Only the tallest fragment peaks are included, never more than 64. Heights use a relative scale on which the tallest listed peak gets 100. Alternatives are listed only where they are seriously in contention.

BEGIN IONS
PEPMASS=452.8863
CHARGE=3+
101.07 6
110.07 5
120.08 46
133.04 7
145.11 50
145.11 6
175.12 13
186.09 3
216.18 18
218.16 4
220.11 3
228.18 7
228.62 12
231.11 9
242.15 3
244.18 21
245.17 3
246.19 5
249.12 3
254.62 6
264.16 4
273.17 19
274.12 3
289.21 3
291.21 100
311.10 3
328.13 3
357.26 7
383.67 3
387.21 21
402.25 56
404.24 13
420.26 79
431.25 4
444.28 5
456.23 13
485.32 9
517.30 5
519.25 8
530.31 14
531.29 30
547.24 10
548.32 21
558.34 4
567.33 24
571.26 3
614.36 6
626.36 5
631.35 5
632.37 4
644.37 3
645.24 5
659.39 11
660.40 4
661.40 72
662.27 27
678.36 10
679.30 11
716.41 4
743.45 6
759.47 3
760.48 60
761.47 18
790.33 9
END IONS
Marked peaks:
101.07	imm Q
120.08	imm F
133.04	imm C(cam)
145.11	cleaved tag
245.17	a1
273.17	b1
291.21	y1
387.21	b2
402.25	y2-H2O
420.26	y2
519.25	a3
547.24	b3
567.33	y3
645.24	b4-NH3
662.27	b4
678.36	y4-NH3
790.33	b5
Peptide matches:
1. (itraq4)-QNC(cam)DQFEK(itraq4) [very strong, 99%]
Mods: an iTRAQ 4-plex tag on the N-terminus, carbamidomethylation on C3 and an iTRAQ 4-plex tag on K8 | Molecular formula: C51[13C]6H89N15[15N]2O19S | Matched intensity: 50% | Source protein: Albumin (ALB, P02769) | Position in protein: 413-420

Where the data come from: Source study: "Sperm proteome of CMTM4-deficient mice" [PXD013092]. Taxon: Mus musculus. Recorded for this sample: material: sperm; itraq mix: Cmtm4 knockout and wild type. Enzymatic digestion was performed using trypsin. Source instrument: Q Exactive.